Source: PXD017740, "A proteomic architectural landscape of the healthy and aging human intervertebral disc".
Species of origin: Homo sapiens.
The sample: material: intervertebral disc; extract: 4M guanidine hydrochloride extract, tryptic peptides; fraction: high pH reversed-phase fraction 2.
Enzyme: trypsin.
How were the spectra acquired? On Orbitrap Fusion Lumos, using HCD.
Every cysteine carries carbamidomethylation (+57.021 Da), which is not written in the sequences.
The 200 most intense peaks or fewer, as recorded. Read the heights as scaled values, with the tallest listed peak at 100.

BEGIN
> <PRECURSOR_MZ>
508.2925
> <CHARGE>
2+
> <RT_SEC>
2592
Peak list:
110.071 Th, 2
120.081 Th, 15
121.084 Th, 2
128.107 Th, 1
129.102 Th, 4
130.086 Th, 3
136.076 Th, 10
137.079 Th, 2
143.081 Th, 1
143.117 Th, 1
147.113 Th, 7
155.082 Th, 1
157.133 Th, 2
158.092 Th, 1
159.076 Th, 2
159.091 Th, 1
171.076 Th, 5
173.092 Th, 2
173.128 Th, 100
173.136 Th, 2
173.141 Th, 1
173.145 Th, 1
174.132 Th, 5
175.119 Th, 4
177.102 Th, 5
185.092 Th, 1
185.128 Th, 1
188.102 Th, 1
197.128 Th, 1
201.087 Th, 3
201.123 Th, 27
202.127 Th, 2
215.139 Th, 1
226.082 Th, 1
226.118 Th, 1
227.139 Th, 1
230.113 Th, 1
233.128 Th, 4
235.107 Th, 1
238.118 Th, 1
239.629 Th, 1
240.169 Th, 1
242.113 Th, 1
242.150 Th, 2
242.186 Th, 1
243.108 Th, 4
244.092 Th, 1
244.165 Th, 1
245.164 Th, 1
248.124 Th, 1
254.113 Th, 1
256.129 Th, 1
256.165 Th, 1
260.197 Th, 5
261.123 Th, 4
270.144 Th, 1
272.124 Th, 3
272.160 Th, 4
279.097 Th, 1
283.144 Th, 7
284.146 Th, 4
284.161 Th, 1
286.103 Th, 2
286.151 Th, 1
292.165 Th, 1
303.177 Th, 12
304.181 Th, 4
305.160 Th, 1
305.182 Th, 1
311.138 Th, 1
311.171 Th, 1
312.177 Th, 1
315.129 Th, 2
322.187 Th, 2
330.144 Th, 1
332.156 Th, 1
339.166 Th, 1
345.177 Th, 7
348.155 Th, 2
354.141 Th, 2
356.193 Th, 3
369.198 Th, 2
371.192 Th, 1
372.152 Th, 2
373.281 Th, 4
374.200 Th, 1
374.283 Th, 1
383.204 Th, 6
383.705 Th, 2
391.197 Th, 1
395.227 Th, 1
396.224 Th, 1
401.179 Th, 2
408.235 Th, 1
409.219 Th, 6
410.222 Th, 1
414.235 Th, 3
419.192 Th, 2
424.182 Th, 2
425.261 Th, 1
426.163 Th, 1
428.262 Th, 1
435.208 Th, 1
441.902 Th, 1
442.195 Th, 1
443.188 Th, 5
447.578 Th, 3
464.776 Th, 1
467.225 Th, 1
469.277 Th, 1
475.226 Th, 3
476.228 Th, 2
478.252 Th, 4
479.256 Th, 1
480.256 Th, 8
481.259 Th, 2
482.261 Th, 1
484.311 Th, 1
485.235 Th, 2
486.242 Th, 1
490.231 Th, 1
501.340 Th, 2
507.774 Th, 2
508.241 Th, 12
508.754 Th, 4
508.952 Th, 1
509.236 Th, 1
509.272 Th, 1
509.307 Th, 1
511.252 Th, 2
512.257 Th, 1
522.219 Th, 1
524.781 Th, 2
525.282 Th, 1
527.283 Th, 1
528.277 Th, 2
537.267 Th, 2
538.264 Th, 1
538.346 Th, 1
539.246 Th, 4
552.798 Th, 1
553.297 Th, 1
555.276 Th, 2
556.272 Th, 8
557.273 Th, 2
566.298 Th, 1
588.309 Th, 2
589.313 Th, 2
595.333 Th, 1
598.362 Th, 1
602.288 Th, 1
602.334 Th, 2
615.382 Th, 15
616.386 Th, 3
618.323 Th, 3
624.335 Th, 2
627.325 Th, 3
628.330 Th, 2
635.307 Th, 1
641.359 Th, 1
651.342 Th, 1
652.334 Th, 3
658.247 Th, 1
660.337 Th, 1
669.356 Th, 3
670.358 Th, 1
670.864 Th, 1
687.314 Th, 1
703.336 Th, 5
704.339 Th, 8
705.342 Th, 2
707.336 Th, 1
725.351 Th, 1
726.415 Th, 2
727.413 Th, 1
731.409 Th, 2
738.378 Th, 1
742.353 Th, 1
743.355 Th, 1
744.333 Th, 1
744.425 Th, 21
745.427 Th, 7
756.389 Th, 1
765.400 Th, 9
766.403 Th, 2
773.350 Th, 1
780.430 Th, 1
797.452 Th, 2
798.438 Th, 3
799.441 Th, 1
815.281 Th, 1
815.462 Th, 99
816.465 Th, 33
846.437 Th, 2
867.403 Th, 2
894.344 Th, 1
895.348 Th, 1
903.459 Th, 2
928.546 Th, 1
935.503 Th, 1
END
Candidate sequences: {"SLAENQLLK": "confident"}
Mods: none | Chemical formula: C44H78N12O15 | Calculated monoisotopic mass: 1014.5710 Da | From protein: Mimecan (OGN, P20774) | Neutral mass: 1014.570 Da
Ion assignments: 129.102 is y1-18, 130.086 is y1-17, 147.113 is y1, 157.133 is internal LA-28, 173.092 is internal AE-28, 173.128 is a2, 185.128 is internal LA, 201.087 is internal AE, 201.123 is b2, 202.127 is b2 M+1, 226.082 is internal EN-18, 242.150 is internal QL, 242.186 is y2-18, 243.108 is internal NQ, 244.092 is internal EN, 244.165 is a3, 260.197 is y2, 272.160 is b3, 315.129 is internal AEN, 354.141 is internal ENQ-18, 356.193 is internal NQL, 372.152 is internal ENQ, 373.281 is y3, 374.283 is y3 M+1, 408.235 is y7^2+, 443.188 is internal AENQ, 464.776 is y8^2+, 469.277 is internal NQLL, 484.311 is y4-17, 485.235 is internal ENQL, 486.242 is internal ENQL M+1, 501.340 is y4, 615.382 is y5, 616.386 is y5 M+1, 726.415 is y6-18, 727.413 is y6-18 M+1, 738.378 is b7-18, 744.425 is y6, 745.427 is y6 M+1, 756.389 is b7, 797.452 is y7-18, 798.438 is y7-17, 799.441 is y7-17 M+1, 815.462 is y7, 816.465 is y7 M+1, 928.546 is y8